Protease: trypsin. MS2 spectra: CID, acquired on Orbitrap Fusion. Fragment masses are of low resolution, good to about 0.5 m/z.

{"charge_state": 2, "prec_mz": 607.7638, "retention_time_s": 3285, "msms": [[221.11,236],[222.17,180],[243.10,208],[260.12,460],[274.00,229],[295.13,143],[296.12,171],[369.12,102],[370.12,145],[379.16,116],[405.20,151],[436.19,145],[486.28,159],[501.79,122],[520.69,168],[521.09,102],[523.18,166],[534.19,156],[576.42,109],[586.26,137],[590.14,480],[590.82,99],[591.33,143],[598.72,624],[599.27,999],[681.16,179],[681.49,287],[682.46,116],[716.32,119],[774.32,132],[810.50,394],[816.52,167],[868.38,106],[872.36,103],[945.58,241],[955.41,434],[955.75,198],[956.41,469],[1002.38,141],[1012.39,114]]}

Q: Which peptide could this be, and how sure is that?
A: MAAMEASSGFGR
Match confidence: high

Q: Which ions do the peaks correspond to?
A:
| m/z | ion |
|---|---|
| 379.16 | y3 |
| 436.19 | y4 |
| 523.18 | y5 |
| 681.49 | y7 |
| 810.50 | y8 |
| 1012.39 | y10 |
| 274.00 | b3 |
| 405.20 | b4 |
| 534.19 | b5 |
| 598.72 | precursor-H2O 2+ |
| 682.46 | y7 M+1 |

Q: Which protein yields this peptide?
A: PKZILLA-1 giant polyketide synthase (PKZILLA-1, A0AB34IYJ6), residues 4001 to 4012 (shared; other genes: 1).

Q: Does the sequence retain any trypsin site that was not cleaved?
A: Zero.